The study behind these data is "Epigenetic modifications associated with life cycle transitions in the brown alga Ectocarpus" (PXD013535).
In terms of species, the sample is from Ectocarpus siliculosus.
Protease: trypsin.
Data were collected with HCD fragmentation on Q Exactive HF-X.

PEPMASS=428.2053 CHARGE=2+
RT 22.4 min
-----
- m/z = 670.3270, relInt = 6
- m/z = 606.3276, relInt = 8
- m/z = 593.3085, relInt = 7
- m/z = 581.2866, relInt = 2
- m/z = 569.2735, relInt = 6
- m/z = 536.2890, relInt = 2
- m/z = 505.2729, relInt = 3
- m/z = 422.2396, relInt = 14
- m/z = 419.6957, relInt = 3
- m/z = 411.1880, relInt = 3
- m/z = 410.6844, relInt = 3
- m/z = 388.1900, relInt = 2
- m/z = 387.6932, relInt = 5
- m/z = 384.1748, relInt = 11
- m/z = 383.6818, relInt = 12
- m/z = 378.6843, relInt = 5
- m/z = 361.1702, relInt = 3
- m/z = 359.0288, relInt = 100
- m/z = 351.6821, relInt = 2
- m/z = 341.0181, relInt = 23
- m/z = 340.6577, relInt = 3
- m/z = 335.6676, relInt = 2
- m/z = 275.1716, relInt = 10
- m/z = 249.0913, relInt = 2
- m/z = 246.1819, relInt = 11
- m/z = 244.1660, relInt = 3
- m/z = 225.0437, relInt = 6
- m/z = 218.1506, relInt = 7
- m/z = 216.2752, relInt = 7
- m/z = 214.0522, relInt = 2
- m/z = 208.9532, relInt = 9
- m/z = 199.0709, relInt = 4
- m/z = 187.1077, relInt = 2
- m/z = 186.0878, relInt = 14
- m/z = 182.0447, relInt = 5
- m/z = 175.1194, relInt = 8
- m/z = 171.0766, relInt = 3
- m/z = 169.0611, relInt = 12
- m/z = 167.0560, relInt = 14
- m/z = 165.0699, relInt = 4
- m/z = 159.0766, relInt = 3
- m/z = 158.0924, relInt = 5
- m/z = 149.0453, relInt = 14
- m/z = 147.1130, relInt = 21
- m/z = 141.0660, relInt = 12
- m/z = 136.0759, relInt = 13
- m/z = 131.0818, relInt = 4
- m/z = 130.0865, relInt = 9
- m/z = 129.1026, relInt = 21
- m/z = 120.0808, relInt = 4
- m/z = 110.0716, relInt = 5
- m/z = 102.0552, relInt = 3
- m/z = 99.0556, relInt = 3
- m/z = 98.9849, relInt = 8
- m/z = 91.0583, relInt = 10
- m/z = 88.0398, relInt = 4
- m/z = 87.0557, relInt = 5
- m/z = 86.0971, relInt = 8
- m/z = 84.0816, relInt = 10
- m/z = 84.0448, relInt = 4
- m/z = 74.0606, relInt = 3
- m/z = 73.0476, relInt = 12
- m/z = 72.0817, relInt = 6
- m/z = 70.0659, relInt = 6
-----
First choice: ANTM(+15.99)FGAK
Probability: 99%
Monoisotopic mass: 854.3956 Da | Precursor mass error: +0.5 ppm | Share of listed intensity explained: 34% | Protein's organism: Ectocarpus siliculosus | Neutral mass: 854.396 Da | Order not fixed by the main ion series: A1-N2
Annotation: 147.1130 -> y_1, 129.1026 -> y_1-H2O, 186.0878 -> b_2, 422.2396 -> y_4, 383.6818 -> y_7-H2O++, 169.0611 -> b_2-NH3, 384.1748 -> y_7-NH3++, 84.0816 -> imm K-NH3, 275.1716 -> y_3, 130.0865 -> y_1-NH3, 606.3276 -> y_6-CH4SO, 218.1506 -> y_2, 670.3270 -> y_6, 569.2735 -> y_5, 87.0557 -> imm N, 158.0924 -> a_2, 120.0808 -> imm F, 419.6957 -> precursor-NH3++, 74.0606 -> imm T, 335.6676 -> y_6++